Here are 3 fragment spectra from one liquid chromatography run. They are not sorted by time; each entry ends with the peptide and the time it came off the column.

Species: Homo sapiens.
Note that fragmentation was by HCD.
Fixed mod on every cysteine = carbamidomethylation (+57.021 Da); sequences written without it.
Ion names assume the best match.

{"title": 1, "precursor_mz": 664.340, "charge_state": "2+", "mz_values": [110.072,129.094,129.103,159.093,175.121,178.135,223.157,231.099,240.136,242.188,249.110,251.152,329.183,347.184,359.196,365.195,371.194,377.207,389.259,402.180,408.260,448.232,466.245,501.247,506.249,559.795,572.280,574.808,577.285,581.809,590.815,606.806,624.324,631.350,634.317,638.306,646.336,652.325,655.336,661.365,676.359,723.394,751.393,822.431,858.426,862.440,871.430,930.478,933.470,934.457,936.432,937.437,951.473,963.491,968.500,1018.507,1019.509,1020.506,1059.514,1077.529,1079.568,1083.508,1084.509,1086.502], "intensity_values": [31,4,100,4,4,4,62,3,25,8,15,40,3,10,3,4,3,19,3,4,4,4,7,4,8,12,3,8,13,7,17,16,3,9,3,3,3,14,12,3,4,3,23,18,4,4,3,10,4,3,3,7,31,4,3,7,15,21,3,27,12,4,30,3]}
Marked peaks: 249.110 (y2 +TE); 377.207 (y3 +K); 506.249 (y4 +E); 577.285 (y5 +A); 676.359 (y6 +V); 862.440 (y7 +W); 963.491 (y8 +T); 1077.529 (y9 +N); 251.152 (b2 +HI); 365.195 (b3 +N); 466.245 (b4 +T); 652.325 (b5 +W); 751.393 (b6 +V); 822.431 (b7 +A); 951.473 (b8 +E); 1079.568 (b9 +K); 590.815 (b10^2+ +T); 231.099 (y2-H2O); 359.196 (y3-H2O); 1059.514 (y9-H2O); 347.184 (b3-H2O); 448.232 (b4-H2O); 634.317 (b5-H2O); 933.470 (b8-H2O); 934.457 (b8-NH3); 581.809 (b10-H2O^2+); 223.157 (a2); 723.394 (a6); 655.336 (precursor-H2O^2+); 329.183 (internal INT); 402.180 (internal NTW); 501.247 (internal NTWV); 110.072 (Imm-H); 159.093 (Imm-W)
Possible sequences:
1. HINTWVAEKTE (firm, 99%)
Eluted at 35.2 min

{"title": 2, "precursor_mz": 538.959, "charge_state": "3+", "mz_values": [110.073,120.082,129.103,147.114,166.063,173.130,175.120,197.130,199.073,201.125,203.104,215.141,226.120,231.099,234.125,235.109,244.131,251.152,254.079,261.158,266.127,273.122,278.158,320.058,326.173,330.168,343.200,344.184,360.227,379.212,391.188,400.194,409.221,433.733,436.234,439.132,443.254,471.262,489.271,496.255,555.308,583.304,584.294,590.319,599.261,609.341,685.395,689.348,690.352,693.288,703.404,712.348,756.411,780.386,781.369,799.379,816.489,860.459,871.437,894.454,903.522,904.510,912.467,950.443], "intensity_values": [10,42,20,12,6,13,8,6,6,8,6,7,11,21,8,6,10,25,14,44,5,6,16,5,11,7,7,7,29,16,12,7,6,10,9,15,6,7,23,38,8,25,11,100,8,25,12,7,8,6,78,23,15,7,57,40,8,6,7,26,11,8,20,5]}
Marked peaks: 147.114 (y1 +K); 261.158 (y2 +N); 360.227 (y3 +V); 489.271 (y4 +E); 590.319 (y5 +T); 703.404 (y6 +L); 816.489 (y7 +L); 903.522 (y8 +S); 251.152 (b2 +IH); 379.212 (b3 +Q); 436.234 (b4 +G); 583.304 (b5 +F); 712.348 (b6 +Q(+0.98)); 799.379 (b7 +S); 400.194 (b7^2+); 912.467 (b8 +L); 129.103 (y1-H2O); 244.131 (y2-NH3); 343.200 (y3-NH3); 471.262 (y4-H2O); 685.395 (y6-H2O); 443.254 (y8-H2O^2+); 781.369 (b7-H2O); 391.188 (b7-H2O^2+); 894.454 (b8-H2O); 555.308 (a5); 173.130 (internal SL-CO); 197.130 (internal LT-H2O); 201.125 (internal SL); 203.104 (internal TE-CO); 215.141 (internal LT); 231.099 (internal TE); 266.127 (internal HQ); 326.173 (internal LTE-H2O); 330.168 (internal Q(+0.98)SL); 344.184 (internal LTE); 110.073 (Imm-H); 120.082 (Imm-F)
Possible sequences:
1. IHQGFQ(+0.98)SLLTEVNK (firm, 99%)
Eluted at 51.2 min

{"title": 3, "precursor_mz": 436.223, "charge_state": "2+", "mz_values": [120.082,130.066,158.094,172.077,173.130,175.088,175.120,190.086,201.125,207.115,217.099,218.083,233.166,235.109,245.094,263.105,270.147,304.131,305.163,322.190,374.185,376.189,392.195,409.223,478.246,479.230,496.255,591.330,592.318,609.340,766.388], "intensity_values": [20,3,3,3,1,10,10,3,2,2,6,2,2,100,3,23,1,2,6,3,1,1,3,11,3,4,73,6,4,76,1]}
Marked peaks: 175.120 (y1 +R); 322.190 (y2 +F); 409.223 (y3 +S); 496.255 (y4 +S); 609.340 (y5 +L); 263.105 (b2 +DF); 376.189 (b3 +L); 158.094 (y1-NH3); 305.163 (y2-NH3); 392.195 (y3-NH3); 478.246 (y4-H2O); 479.230 (y4-NH3); 591.330 (y5-H2O); 592.318 (y5-NH3); 245.094 (b2-H2O); 235.109 (a2); 173.130 (internal LS-CO); 201.125 (internal LS); 120.082 (Imm-F)
Possible sequences:
1. DFLSSFR (firm, 99%)
Eluted at 53.4 min